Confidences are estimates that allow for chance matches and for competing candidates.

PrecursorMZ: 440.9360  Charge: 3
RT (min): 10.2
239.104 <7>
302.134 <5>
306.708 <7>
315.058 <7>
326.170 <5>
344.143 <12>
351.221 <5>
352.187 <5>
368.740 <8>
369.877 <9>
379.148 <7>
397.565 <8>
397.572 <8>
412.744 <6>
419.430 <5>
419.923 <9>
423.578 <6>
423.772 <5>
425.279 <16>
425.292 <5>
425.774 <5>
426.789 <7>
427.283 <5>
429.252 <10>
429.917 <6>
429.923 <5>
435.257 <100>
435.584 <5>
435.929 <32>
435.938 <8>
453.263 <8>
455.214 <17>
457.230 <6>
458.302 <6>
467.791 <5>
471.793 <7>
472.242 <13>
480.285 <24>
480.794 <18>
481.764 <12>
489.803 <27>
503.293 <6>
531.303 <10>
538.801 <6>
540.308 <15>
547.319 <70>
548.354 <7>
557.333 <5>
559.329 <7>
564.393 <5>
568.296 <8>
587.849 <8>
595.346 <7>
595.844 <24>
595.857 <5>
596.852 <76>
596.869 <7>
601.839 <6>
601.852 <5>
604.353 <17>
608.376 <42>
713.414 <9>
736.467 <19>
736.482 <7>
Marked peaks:
y3 +YGI	352.187
y4 +K	480.285
y5 +K	608.376
y6 +K	736.467
y6^2	368.740
y7^2 +L	425.279
y8^2 +E	489.803
y9^2 +D	547.319
y10^2 +V	596.852
b4	472.242
b6 +LK	713.414
b10^2	595.346
y8-18^2	480.794
y9-17^2	538.801
y10-18^2	587.849
b3-17	326.170
b4-17	455.214
b5-17	568.296
b7-17^2	412.744
p-17^3	435.257
internal-VDE	344.143
internal-VDEL	457.230
internal-KKKY	548.354
Sequences that fit: {"KVDELKKKYGI": "99%"}
PTMs: none | Calculated mass: 1319.7813 Da | Precursor mass error: +3.7 ppm | Backbone bonds with an ion: 9 of 10 | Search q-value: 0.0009 | Measured neutral mass: 1319.786 Da | Order not fixed by the main ion series: Y9-G10

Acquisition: The sample analysed here came from Mus musculus. Recorded for this sample: material: kidney; extract: endogenous peptide extract. The samples were not digested with a protease. Spectra were acquired on timsTOF HT.